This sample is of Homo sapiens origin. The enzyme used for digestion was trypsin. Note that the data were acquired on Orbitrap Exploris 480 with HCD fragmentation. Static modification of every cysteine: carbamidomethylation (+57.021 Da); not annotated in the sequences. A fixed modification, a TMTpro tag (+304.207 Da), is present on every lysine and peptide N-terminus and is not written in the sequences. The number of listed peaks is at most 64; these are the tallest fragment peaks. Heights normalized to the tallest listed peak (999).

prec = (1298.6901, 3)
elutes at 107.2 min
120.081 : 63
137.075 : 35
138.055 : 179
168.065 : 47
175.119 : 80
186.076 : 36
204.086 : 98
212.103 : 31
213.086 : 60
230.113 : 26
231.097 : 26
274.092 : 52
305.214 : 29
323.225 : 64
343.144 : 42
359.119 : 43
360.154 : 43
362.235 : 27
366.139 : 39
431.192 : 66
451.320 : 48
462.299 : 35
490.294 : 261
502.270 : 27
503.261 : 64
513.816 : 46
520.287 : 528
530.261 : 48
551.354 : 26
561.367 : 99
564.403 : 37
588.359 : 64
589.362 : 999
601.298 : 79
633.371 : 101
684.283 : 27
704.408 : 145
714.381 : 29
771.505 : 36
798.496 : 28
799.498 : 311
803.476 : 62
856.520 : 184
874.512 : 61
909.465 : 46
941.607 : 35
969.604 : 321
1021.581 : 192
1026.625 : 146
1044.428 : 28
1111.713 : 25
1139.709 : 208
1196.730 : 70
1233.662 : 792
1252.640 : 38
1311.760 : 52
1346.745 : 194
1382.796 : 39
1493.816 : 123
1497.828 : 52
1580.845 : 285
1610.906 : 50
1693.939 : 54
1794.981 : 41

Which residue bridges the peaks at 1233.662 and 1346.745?
Here the gap is 113.083, a match for leucine or isoleucine (L/I) with its residue mass of 113.084.

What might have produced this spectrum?
GGAVPIGIGIGN(+0.98)ADITEMQTISFIPDFAVAIPTFR (firm)

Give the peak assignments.
imm(F) 120.081
y1 175.119
int(QT-H2O) 212.103
int(PD) 213.086
int(QT) 230.113
int(TE) 231.097
cleaved tag 305.214
int(GN(+0.98)AD) 359.119
int(PDF) 360.154
b1 362.235
int(PDFA) 431.192
a3 462.299
b3 490.294
y4-NH3 503.261
y4 520.287
int(PDFAV) 530.261
int(PIGIGI) 551.354
a4 561.367
b4 589.362
int(PDFAVA) 601.298
y5 633.371
y6 704.408
a6 771.505
b6 799.498
y7 803.476
b7 856.520
y8 874.512
a8 941.607
b8 969.604
y9 1021.581
b9 1026.625
a10 1111.713
b10 1139.709
b11 1196.730
y11 1233.662
b12 1311.760
y12 1346.745
b13 1382.796
y13 1493.816
b14 1497.828
y14 1580.845
b15 1610.906
y15 1693.939
y16 1794.981

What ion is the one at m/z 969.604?
The signal at m/z 969.604 is annotated b8: the first 8 residues (GGAVPIGI), charge 1+.

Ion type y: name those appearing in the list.
y1, y4, y5, y6, y7, y8, y9, y11, y12, y13, y14, y15 and y16.

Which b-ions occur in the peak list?
b1, b3, b4, b6, b7, b8, b9, b10, b11, b12, b13, b14 and b15.

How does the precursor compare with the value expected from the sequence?
Compared with the calculated m/z (1298.6943), the error amounts to -3.2 ppm.